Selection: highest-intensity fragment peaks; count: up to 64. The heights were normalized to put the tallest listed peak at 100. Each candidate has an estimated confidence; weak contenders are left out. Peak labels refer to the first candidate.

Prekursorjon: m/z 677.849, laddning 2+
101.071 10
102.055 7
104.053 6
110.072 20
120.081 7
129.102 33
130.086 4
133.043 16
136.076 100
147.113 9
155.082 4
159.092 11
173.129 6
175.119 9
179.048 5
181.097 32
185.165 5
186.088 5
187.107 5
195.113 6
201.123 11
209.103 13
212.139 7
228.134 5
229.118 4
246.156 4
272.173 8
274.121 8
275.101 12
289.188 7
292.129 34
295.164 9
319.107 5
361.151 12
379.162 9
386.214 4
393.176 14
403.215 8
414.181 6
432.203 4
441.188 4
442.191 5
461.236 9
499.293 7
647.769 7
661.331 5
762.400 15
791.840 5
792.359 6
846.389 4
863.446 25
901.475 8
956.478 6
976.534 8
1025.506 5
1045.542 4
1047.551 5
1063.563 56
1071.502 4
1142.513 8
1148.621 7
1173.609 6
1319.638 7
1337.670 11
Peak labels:
- 136.076: Y immonium
- 1063.563: y11
- 292.129: b2
- 129.102: y1-H2O
- 863.446: y9
- 762.400: y8
- 275.101: b2-NH3
- 361.151: b3-H2O
- 201.123: y2-NH3
- 101.071: Q immonium
- 379.162: b3
- 461.236: y5
- 147.113: y1
- 274.121: b2-H2O
- 976.534: y10
- 289.188: y3
- 1173.609: y12-H2O
- 130.086: y1-NH3
Call: YQSLTSTLGDAAK (confident)
Modifications: none
Molecular formula: C58H95N15O22
Cleavages seen: 7 of 12
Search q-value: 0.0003
Measured neutral mass: 1353.683 Da
Residues the ladder does not order: Y1-Q2, S6-L8, G9-D10

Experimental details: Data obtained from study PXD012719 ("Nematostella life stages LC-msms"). Sample origin: Nematostella vectensis. The proteins had been digested by trypsin. Note that the instrument was Q Exactive. Fragment peaks have been charge-reduced to 1+ wherever their charge could be determined.